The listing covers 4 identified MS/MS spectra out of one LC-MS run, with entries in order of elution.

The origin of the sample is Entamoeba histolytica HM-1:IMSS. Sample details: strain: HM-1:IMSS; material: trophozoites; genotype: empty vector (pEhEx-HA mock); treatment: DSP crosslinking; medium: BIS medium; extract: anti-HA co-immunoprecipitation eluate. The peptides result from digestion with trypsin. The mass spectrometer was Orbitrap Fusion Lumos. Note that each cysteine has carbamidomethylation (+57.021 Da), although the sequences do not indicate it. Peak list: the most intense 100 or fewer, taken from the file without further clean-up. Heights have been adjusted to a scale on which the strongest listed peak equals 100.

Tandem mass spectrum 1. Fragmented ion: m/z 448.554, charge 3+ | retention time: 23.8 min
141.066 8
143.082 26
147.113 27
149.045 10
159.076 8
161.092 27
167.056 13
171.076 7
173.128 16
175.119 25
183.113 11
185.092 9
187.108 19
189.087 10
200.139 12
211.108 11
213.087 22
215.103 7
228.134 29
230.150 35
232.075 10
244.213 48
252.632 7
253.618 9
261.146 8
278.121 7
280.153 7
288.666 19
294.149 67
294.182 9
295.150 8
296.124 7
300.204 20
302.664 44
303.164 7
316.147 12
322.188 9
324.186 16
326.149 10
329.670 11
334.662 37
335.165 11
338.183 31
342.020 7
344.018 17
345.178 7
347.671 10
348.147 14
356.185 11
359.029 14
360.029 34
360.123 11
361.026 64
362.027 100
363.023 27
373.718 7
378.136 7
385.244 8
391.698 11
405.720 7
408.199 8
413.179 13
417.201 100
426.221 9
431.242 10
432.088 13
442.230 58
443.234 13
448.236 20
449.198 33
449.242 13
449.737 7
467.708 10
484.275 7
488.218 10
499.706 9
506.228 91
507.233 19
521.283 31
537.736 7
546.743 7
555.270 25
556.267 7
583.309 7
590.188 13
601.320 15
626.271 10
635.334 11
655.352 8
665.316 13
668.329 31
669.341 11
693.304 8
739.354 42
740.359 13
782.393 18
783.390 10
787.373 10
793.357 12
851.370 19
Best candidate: IAHAQM(+15.99)AVPDM(+15.99)K 0.99
Cleavages seen: 7 of 11
Neutral mass: 1342.640 Da
Ion assignments:
y4 506.228
y2 294.149
y4-CH4SO 442.230
b7 739.354
b6++ 334.662
y2-CH4SO 230.150
b5 521.283
y1 147.113
y4 M+1 507.233
b7 M+1 740.359
y4-CH4SO M+1 443.234
internal PDM(+15.99) 360.123
b6++ M+1 335.165
b6-NH3++ 326.149
y8-NH3++ 467.708
y4-H2O 488.218
b3 322.188
y4++ 253.618
internal AHAQ 408.199
y2 M+1 295.150
b5++ 261.146
y3-CH4SO 345.178
b5-NH3++ 252.632

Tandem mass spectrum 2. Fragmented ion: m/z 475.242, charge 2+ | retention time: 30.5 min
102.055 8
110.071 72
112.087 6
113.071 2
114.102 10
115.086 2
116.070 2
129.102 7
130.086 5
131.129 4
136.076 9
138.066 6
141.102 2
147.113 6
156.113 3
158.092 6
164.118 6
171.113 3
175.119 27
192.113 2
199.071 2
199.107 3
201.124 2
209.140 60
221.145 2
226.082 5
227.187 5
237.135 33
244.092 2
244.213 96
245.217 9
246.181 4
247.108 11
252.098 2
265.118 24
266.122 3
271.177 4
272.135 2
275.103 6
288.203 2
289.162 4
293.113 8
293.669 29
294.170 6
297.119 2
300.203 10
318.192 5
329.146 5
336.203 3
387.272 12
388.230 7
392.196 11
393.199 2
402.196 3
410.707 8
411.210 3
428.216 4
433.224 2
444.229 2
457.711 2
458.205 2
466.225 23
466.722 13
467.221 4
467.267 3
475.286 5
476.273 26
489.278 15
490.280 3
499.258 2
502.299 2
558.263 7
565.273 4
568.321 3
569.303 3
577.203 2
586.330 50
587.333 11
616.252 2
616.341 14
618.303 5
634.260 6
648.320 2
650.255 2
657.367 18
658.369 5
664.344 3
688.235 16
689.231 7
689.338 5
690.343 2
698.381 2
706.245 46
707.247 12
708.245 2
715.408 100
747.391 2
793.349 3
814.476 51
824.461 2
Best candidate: EYAPTVNR 0.99
Cleavages seen: 6 of 7
Neutral mass: 948.469 Da
Ion assignments:
y5 586.330
y5++ 293.669
y1 175.119
a2 265.118
y6 657.367
y4 489.278
y5 M+1 587.333
Y immonium 136.076
a1 102.055
b2 293.113
y3 388.230
y1-NH3 158.092
b2-H2O 275.103
y5++ M+1 294.170
R-NH3 immonium 112.087
y6 M+1 658.369
y2 289.162
y5-NH3 569.303
a2 M+1 266.122
y4 M+1 490.280
y5-H2O 568.321
y2-NH3 272.135

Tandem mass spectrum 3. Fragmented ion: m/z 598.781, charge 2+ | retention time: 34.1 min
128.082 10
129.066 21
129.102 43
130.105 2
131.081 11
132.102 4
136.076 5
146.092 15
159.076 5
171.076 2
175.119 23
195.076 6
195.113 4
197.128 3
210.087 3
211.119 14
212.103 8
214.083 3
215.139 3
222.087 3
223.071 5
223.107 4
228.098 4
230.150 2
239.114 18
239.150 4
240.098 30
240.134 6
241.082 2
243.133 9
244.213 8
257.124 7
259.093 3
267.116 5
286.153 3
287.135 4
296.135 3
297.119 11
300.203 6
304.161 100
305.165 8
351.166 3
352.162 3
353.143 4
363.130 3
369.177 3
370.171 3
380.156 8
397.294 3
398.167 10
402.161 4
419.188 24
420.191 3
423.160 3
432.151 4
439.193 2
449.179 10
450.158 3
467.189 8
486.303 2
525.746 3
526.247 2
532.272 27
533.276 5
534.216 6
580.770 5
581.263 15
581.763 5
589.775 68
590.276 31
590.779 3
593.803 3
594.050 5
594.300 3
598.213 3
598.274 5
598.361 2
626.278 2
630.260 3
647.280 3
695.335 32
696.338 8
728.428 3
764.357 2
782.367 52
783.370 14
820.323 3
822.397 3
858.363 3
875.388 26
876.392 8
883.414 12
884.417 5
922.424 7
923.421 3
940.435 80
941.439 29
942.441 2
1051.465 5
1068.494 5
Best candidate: QQGTSYIDER 0.99
Cleavages seen: 9 of 9
Neutral mass: 1195.547 Da
Ion assignments:
y2 304.161
y8 940.435
prec-H2O++ 589.775
y6 782.367
y5 695.335
prec-H2O++ M+1 590.276
b2-NH3 240.098
y8 M+1 941.439
y4 532.272
b8-H2O 875.388
y3 419.188
y1 175.119
b2-H2O 239.114
y6 M+1 783.370
y7 883.414
b3-NH3 297.119
internal GT-CO 131.081
b4-NH3 398.167
y5 M+1 696.338
b8-H2O M+1 876.392
y2 M+1 305.165
b2 257.124
y8-H2O 922.424
Y immonium 136.076
internal GT 159.076
y4 M+1 533.276
y7 M+1 884.417
y9 1068.494
y9-NH3 1051.465
y2-NH3 287.135
y3-NH3 402.161
y8-H2O M+1 923.421
y9-H2O++ 525.746
prec-H2O++ M+2 590.779
b3-H2O 296.135
b6-H2O 647.280
y3 M+1 420.191
a3 286.153
y9-H2O++ M+1 526.247
y8 M+2 942.441
y6-H2O 764.357

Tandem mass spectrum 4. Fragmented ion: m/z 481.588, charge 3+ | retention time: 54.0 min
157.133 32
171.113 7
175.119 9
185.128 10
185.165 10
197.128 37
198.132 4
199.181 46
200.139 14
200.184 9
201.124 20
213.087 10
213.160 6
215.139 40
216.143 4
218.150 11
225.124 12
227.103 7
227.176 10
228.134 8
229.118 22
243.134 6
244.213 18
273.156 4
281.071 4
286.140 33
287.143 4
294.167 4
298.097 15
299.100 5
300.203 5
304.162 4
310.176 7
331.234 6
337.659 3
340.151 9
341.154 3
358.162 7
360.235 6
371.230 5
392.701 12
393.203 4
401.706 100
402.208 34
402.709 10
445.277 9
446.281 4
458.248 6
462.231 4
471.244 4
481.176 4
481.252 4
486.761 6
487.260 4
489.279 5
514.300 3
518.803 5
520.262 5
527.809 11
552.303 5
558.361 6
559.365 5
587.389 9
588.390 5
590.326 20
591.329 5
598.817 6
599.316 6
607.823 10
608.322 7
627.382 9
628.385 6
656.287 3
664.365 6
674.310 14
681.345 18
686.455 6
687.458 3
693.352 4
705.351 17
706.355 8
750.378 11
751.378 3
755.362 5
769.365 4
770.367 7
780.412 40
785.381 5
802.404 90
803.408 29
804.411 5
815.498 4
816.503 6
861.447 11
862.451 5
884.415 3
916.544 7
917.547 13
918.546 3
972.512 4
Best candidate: EIDLGIPDTEGRK 0.99
Cleavages seen: 9 of 12
Neutral mass: 1441.742 Da
Ion assignments:
y7++ 401.706
y7 802.404
a2 215.139
y7++ M+1 402.208
internal DLG 286.140
y7 M+1 803.408
y5 590.326
y6 705.351
y7-H2O++ 392.701
b2-H2O 225.124
y7++ M+2 402.709
b3-H2O 340.151
y6 M+1 706.355
b3 358.162
y8++ 458.248
y3 360.235
b2 243.134
y9++ 486.761
y7 M+2 804.411
y5 M+1 591.329
y4 489.279
y7-NH3 785.381
a2 M+1 216.143
y9 972.512
internal DLG M+1 287.143
y9++ M+1 487.260
y7-H2O++ M+1 393.203
b4 471.244
b3-H2O M+1 341.154